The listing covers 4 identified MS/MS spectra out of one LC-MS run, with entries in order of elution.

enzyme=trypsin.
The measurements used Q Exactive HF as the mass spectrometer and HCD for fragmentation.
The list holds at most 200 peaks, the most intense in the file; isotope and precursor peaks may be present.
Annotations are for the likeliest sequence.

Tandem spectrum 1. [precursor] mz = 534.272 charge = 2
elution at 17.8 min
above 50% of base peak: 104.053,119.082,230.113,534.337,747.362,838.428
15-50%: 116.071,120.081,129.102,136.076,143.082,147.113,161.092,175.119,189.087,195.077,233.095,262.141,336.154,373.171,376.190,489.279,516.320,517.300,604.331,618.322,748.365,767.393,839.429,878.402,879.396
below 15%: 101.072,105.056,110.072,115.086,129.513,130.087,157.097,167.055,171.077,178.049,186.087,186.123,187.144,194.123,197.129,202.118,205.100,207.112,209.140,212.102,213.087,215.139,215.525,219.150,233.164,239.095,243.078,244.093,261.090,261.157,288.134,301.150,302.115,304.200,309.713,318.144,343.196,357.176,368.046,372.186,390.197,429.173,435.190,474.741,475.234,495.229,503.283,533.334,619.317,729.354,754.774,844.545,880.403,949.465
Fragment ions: 147.113 (y1); 262.141 (y2); 390.197 (y3); 503.283 (y4); 604.331 (y5); 767.393 (y6); 838.428 (y7); 230.113 (b2); 301.150 (b3); 129.102 (y1-H2O); 130.087 (y1-NH3); 372.186 (y3-H2O); 373.171 (y3-NH3); 949.465 (y8-NH3); 474.741 (y8-H2O^2+); 475.234 (y8-NH3^2+); 212.102 (b2-H2O); 213.087 (b2-NH3); 202.118 (a2); 318.144 (int(AYT-H2O)); 336.154 (int(AYT)); 343.196 (int(TLQ)); 357.176 (int(LQD)); 101.072 (Q immonium); 136.076 (Y immonium); 839.429 (y7 13C)
Proposed peptides:
1. TQAYTLQDK - 99%

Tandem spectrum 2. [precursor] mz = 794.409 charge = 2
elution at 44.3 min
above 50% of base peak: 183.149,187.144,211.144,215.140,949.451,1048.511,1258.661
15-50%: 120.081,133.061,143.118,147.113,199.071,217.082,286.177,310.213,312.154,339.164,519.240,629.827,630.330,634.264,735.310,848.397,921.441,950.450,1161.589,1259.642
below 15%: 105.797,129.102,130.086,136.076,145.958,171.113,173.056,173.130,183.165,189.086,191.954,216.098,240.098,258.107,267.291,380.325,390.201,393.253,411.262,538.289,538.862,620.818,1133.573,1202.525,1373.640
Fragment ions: 147.113 (y1); 390.201 (y3); 519.240 (y4); 634.264 (y5); 735.310 (y6); 848.397 (y7); 949.451 (y8); 1048.511 (y9); 1161.589 (y10); 1258.661 (y11); 629.827 (y11^2+); 217.082 (b2); 129.102 (y1-H2O); 130.086 (y1-NH3); 620.818 (y11-H2O^2+); 199.071 (b2-H2O); 312.154 (b3-H2O); 189.086 (a2); 183.149 (int(LP-CO)); 187.144 (int(TL-CO)); 211.144 (int(LP)); 215.140 (int(TL)); 310.213 (int(PLV)); 411.262 (int(PLVT)); 630.330 (y11^2+ 13C); 950.450 (y8 13C)
Proposed peptides:
1. DTLPLVTITDENEK - 99%

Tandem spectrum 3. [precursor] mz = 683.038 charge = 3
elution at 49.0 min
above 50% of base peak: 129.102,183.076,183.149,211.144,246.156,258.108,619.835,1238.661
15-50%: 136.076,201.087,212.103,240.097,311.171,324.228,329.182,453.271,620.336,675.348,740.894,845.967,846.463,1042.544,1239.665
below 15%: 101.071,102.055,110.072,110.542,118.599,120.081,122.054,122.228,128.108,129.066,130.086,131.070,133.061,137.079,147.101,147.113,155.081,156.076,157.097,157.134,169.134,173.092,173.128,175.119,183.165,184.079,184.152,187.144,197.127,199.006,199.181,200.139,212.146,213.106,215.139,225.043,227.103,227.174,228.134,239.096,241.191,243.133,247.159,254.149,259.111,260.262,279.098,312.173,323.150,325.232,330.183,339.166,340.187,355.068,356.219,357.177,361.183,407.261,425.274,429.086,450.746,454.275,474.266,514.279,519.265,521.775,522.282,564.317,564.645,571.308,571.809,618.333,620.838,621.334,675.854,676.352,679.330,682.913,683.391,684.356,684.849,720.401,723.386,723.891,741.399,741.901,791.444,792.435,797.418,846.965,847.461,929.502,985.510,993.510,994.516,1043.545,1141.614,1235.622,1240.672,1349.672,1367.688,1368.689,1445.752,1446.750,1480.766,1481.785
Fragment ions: 175.119 (y1); 246.156 (y2); 361.183 (y3); 474.266 (y4); 311.171 (y5^2+); 720.401 (y6); 791.444 (y7); 1042.544 (y10); 521.775 (y10^2+); 1141.614 (y11); 571.308 (y11^2+); 1238.661 (y12); 619.835 (y12^2+); 740.894 (y14^2+); 845.967 (y16^2+); 201.087 (b2); 258.108 (b3); 357.177 (b4); 675.348 (y13-H2O^2+); 183.076 (b2-H2O); 240.097 (b3-H2O); 339.166 (b4-H2O); 102.055 (a1); 173.092 (a2); 329.182 (a4); 101.071 (int(AG-CO)); 129.066 (int(AG)); 129.102 (int(GV-CO)); 157.097 (int(GV)); 169.134 (int(VP-CO)); 183.149 (int(PI-CO)); 197.127 (int(VP)); 199.181 (int(IL-CO)); 211.144 (int(PI)); 215.139 (int(LE-CO)); 227.103 (int(EP)); 227.174 (int(IL)); 228.134 (int(AGV)); 243.133 (int(LE)); 254.149 (int(GVP)); 324.228 (int(PIL)); 340.187 (int(LEP)); 356.219 (int(ILE)); 453.271 (int(PILE)); 519.265 (int(PVGGHA)); 110.072 (H immonium); 120.081 (F immonium); 184.079 (b2-H2O 13C); 184.152 (int(PI-CO) 13C); 212.146 (int(PI) 13C); 247.159 (y2 13C); 259.111 (b3 13C); 325.232 (int(PIL) 13C); 330.183 (a4 13C); 454.275 (int(PILE) 13C); 522.282 (y10^2+ 13C); 571.809 (y11^2+ 13C); 620.336 (y12^2+ 13C); 620.838 (y12^2+ 13C2); 621.334 (y12^2+ 13C3); 675.854 (y13-H2O^2+ 13C); 676.352 (y13-H2O^2+ 13C2); 741.399 (y14^2+ 13C); 741.901 (y14^2+ 13C2); 846.463 (y16^2+ 13C); 846.965 (y16^2+ 13C2); 847.461 (y16^2+ 13C3); 1043.545 (y10 13C); 1239.665 (y12 13C); 1240.672 (y12 13C2)
Proposed peptides:
1. EAGVPILEPVGGHAVFLDAR - 99%

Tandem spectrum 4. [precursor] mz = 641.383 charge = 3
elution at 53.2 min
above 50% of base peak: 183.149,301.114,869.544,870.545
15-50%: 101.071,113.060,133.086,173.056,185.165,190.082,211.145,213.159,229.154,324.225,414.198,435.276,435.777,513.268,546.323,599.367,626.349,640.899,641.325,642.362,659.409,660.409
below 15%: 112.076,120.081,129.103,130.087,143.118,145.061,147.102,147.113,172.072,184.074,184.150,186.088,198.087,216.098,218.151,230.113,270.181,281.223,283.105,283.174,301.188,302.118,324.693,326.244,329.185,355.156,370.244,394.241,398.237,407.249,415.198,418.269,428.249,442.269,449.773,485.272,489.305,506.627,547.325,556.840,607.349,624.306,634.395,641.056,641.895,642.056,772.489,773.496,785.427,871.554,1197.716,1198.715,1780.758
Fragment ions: 147.113 (y1); 218.151 (y2); 418.269 (y4); 489.305 (y5); 546.323 (y6); 659.409 (y7); 772.489 (y8); 869.544 (y9); 435.276 (y9^2+); 1197.716 (y13); 599.367 (y13^2+); 173.056 (b2); 301.114 (b3); 414.198 (b4); 513.268 (b5); 626.349 (b6); 129.103 (y1-H2O); 130.087 (y1-NH3); 283.105 (b3-H2O); 145.061 (a2); 485.272 (a5); 183.149 (int(LP-CO)); 185.165 (int(IV-CO)); 186.088 (int(GQ)); 198.087 (int(GTG-H2O)); 211.145 (int(LP)); 213.159 (int(IV)); 216.098 (int(GTG)); 230.113 (int(GAT)); 270.181 (int(IVG)); 326.244 (int(IVI)); 329.185 (int(GTGL)); 398.237 (int(GQIV)); 101.071 (Q immonium); 302.118 (b3 13C); 415.198 (b4 13C); 435.777 (y9^2+ 13C); 547.325 (y6 13C); 660.409 (y7 13C); 773.496 (y8 13C); 870.545 (y9 13C); 871.554 (y9 13C2); 1198.715 (y13 13C)
Proposed peptides:
1. DGQIVIVGTGLPLIGATVAK - 99%